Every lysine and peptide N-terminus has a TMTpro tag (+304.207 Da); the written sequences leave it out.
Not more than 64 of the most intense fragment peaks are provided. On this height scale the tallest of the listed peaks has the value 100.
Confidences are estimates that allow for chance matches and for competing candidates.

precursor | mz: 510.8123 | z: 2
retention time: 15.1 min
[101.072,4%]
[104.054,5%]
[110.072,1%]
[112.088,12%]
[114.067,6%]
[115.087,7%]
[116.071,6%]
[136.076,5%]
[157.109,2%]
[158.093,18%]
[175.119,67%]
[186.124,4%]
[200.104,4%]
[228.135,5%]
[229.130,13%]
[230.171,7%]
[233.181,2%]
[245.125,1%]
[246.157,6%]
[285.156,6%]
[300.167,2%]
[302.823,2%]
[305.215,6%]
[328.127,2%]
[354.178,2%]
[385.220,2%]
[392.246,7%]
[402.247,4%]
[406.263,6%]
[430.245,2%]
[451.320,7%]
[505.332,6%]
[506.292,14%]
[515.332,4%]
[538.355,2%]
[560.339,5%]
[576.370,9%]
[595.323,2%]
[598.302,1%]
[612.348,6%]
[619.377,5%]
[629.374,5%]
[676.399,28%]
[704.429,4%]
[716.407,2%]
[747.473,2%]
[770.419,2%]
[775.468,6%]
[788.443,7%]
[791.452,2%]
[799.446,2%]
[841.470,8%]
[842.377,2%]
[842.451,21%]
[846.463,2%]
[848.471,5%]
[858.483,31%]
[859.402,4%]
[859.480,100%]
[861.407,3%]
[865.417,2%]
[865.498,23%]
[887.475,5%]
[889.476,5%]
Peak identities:
175.119	y1 +R
246.157	y2 +A
402.247	y4 +GV
515.332	y5 +L
629.374	y6 +N
392.246	b1 +S
506.292	b2 +N
619.377	b3 +L
676.399	b4 +G
775.468	b5 +V
157.109	y1-H2O
158.093	y1-NH3
229.130	y2-NH3
385.220	y4-NH3
612.348	y6-NH3
747.473	a5
228.135	int GVA
285.156	int NLG
112.088	imm R-NH3
305.215	whole tag
Top candidate: SNLGVAR
P(correct): 99%
Mods: only the fixed ones | Molecular formula: C37[13C]7H78N12[15N]2O13 | Error: +5.1 ppm | Matched intensity: 40% | Observed mass: 1019.610 Da | Residues the ladder does not order: none

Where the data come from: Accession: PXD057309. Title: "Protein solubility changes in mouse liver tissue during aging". The sample analysed here came from Mus musculus. Sample details: run type: fraction series; material: liver; fraction: 31. Enzyme: trypsin. Acquisition: HCD on Orbitrap Exploris 480.